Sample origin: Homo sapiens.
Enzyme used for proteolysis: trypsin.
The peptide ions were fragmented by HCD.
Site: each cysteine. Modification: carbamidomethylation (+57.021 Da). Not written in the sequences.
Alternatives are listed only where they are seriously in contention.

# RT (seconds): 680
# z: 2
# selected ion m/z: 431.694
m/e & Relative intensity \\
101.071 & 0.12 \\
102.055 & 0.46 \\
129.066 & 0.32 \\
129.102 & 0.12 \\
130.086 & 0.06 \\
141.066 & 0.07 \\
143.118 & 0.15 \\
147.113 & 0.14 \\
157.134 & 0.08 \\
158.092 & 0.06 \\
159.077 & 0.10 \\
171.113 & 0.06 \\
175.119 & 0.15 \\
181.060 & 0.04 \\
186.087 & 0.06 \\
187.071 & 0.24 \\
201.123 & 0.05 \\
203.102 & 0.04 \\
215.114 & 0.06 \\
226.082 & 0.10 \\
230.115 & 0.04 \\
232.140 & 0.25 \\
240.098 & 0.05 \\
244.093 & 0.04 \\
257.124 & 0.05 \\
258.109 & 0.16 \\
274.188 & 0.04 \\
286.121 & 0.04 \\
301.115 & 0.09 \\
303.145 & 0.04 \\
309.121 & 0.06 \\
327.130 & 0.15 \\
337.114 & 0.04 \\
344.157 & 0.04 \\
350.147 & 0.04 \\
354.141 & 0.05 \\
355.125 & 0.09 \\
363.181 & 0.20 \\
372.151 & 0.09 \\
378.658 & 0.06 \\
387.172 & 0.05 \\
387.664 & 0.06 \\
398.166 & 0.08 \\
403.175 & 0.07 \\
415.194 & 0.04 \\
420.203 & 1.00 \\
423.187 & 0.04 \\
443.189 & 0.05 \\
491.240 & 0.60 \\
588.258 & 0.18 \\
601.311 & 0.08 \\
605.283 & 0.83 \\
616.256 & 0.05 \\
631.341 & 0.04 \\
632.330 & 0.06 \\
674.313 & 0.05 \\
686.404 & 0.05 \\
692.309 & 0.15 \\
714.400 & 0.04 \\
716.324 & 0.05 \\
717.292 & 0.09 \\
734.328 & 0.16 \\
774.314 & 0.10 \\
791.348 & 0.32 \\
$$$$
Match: AGENAGMGR (firm, 99%)
Mods: none
Elemental formula: C32H55N13O13S
Calculated mass: 861.3763 Da
Organism: Homo sapiens
Neutral mass: 861.373 Da
Stretches of unproven order: none
Fragment ions: a2+ (101.071), Imm-E (102.055), b2+ (129.066), y1-NH3+ (158.092), int GE-CO (159.077), y1+ (175.119), int NA (186.087), int GE (187.071), y2-NH3+ (215.114), int EN-H2O (226.082), a3+ (230.115), y2+ (232.140), b3-H2O+ (240.098), int EN (244.093), b3+ (258.109), int GEN (301.115), y6++ (303.145), a4+ (344.157), b4-H2O+ (354.141), b4-NH3+ (355.125), y3+ (363.181), b4+ (372.151), y8-H2O++ (387.172), y8-NH3++ (387.664), y4-NH3+ (403.175), a5+ (415.194), y4+ (420.203), precursor-NH3++ (423.187), b5+ (443.189), y5+ (491.240), y6-NH3+ (588.258), y6+ (605.283), y7+ (734.328), y8-NH3+ (774.314), y8+ (791.348)